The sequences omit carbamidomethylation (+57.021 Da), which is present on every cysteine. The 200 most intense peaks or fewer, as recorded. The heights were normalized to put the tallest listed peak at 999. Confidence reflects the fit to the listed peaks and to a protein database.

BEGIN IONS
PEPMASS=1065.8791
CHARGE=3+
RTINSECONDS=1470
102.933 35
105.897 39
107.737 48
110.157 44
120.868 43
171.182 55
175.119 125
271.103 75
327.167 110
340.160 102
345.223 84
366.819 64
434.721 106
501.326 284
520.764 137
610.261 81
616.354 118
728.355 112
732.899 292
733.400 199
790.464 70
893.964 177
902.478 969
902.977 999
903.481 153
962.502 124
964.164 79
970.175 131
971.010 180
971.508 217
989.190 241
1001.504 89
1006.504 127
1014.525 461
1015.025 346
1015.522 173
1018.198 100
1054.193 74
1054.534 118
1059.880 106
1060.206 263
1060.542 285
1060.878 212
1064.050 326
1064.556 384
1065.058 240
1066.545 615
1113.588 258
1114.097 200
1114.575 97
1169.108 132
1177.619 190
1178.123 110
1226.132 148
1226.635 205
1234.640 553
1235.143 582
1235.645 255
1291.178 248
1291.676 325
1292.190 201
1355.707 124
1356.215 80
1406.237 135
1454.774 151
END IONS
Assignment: GSSGPTQINQVVSHPNQPLTITAHDDRGIR (confidence 99%)
Modified residues: none; Formula: C134H219N45O46; Calculated monoisotopic mass: 3194.6181 Da; Bonds covered: 15 of 29; Source protein: Striatin-4 (STRN4, Q9NRL3); Neutral mass: 3194.615 Da
Labelled peaks:
- y1, 175.119
- b4-H2O, 271.103
- int. PTQ, 327.167
- int. PNQ, 340.160
- y3, 345.223
- y7^2, 434.721
- y4, 501.326
- y9^2, 520.764
- y5, 616.354
- b8, 728.355
- y13^2, 732.899
- y13^2 13C, 733.400
- y16-NH3^2, 893.964
- y16^2, 902.478
- y16^2 13C, 902.977
- y16^2 13C2, 903.481
- y17^2, 971.010
- y17^2 13C, 971.508
- y18^2, 1014.525
- y18^2 13C, 1015.025
- y18^2 13C2, 1015.522
- precursor-H2O^3, 1059.880
- precursor-NH3^3, 1060.206
- precursor-NH3^3 13C, 1060.542
- precursor-NH3^3 13C2, 1060.878
- y19^2, 1064.050
- y19^2 13C, 1064.556
- y19^2 13C2, 1065.058
- y20^2, 1113.588
- y20^2 13C, 1114.097
- y21-NH3^2, 1169.108
- y21^2, 1177.619
- y21^2 13C, 1178.123
- y22-NH3^2, 1226.132
- y22-NH3^2 13C, 1226.635
- y22^2, 1234.640
- y22^2 13C, 1235.143
- y22^2 13C2, 1235.645
- y23^2, 1291.178
- y23^2 13C, 1291.676

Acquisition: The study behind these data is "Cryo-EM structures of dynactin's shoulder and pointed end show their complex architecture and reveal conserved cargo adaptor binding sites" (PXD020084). organism=Homo sapiens. Conditions of this sample: run type: fraction series; material: purified dynactin complex from brain; treatment: BS3 crosslinking; dose: 1.5 mM BS3; time: 2 hours crosslinking at 4 °C; extract: peptide size exclusion crosslink enrichment; fraction: SEC fraction 10. The sample was digested using trypsin. Spectrometer: Orbitrap Fusion Lumos.